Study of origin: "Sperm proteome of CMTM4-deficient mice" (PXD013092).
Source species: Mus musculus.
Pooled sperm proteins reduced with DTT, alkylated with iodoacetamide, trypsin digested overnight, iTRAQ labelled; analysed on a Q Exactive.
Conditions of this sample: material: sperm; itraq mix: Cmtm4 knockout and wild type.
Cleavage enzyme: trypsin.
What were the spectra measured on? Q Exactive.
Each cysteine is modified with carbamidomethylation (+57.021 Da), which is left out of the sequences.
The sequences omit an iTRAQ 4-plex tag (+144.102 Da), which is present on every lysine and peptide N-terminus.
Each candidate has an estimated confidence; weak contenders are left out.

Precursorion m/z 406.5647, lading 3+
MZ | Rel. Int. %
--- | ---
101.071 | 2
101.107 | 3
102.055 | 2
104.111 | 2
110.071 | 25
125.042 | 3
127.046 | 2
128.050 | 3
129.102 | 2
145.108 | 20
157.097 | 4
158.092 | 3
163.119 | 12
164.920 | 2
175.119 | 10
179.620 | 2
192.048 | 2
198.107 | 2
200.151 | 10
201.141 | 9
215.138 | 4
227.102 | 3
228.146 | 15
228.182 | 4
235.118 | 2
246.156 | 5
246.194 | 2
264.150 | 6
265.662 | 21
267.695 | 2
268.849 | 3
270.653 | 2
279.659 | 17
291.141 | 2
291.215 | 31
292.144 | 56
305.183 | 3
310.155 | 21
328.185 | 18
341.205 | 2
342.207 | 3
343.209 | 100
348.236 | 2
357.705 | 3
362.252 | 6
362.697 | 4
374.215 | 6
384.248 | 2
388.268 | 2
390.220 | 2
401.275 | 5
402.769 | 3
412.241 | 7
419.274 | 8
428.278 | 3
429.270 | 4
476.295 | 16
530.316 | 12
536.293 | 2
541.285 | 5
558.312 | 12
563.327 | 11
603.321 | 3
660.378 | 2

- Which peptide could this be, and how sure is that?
  1) RGAEPSGGAK: confident

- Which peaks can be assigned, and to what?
  y1 291.215, y2 362.252, y3 419.274, y4 476.295, y5 563.327, y6 660.378, b2²⁺ 179.620, b3 429.270, b3²⁺ 215.138, b4 558.312, b4²⁺ 279.659, b5²⁺ 328.185, b2-NH3 341.205, b3-NH3 412.241, b4-NH3 541.285, b4-H2O²⁺ 270.653, b6-H2O²⁺ 362.697, a3 401.275, a4 530.316, imm(E) 102.055, intact tag 145.108